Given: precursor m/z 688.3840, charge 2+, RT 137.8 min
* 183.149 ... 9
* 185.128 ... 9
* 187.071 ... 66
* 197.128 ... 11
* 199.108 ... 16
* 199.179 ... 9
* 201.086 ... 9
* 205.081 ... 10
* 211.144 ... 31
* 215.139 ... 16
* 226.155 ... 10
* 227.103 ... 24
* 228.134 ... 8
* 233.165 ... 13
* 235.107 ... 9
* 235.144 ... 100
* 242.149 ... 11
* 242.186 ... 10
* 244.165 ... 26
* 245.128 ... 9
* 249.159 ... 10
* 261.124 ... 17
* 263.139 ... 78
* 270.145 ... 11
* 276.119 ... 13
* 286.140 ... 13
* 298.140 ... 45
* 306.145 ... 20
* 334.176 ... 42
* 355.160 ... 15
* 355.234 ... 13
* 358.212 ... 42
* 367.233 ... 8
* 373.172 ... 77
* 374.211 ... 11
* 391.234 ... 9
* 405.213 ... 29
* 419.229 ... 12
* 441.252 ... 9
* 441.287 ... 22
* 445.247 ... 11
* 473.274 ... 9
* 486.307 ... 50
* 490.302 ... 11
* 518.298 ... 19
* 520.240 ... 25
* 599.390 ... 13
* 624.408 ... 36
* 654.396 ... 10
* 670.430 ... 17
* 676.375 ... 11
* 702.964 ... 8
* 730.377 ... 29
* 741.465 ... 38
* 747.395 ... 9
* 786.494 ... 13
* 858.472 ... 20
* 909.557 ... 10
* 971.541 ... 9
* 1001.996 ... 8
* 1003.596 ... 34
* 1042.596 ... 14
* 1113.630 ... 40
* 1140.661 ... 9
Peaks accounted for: {"y2 +EG": 205.081, "y3 +A": 276.119, "y4 +P": 373.172, "y5 +F": 520.240, "y7 +PL": 730.377, "y8 +K": 858.472, "y10 +AL": 1042.596, "y11 +A": 1113.630, "b2 +VY": 263.139, "b3 +A": 334.176, "b4 +A": 405.213, "b5 +L": 518.298, "b9": 1003.596, "y2-18": 187.071, "y4-18": 355.160, "b2-18": 245.128, "a2": 235.144, "a5": 490.302, "internal PL-28": 183.149, "internal AL": 185.128, "internal AE": 201.086, "internal PL": 211.144, "internal KP": 226.155, "internal YA": 235.107, "internal LK": 242.186, "internal PAE": 298.140, "internal YAA": 306.145, "internal PLF": 358.212, "internal YAAL": 419.229, "internal KPLF": 486.307}
First choice: VYAALKPLFPAEG
Estimated probability: 99%
Chemical formula: C67H102N14O17 | Mass error: -0.9 ppm | Matched intensity: 66% | Source protein: dTTP/UTP pyrophosphatase (maf, Q8KDS1) | Position in protein: 185-197 | Taxon: Chlorobaculum tepidum | Measured neutral mass: 1374.753 Da

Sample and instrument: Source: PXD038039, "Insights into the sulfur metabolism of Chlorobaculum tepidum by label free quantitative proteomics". Species sampled: Chlorobaculum tepidum TLS. Sample conditions: material: whole cell lysate; time: 20 hours post incubation. The peptides come from proteins digested with trypsin. Fragmentation = HCD.